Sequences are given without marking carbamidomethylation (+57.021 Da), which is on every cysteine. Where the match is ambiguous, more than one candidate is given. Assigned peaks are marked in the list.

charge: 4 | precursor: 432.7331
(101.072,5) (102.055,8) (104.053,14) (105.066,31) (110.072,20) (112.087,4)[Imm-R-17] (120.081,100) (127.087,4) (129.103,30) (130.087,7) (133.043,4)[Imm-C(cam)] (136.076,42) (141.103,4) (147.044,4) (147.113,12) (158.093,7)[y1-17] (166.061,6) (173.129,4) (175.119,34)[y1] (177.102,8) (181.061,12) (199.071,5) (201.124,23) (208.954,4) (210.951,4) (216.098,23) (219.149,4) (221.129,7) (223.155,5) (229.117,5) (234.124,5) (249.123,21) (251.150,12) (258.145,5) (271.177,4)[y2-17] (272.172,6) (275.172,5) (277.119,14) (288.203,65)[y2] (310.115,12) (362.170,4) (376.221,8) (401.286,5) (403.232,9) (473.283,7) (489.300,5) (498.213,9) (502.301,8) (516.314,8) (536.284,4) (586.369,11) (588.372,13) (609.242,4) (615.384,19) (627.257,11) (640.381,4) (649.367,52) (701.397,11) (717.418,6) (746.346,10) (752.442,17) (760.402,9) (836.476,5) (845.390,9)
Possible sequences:
- KADLAGVGCDDIKPLR: toss-up

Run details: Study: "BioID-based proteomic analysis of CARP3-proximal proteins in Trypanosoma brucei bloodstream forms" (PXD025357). Derived from Trypanosoma brucei. Digestion: trypsin. Instrument | Q Exactive. Peaks come from MaxQuant's processed lists, in which most multiply charged fragments are given as 1+.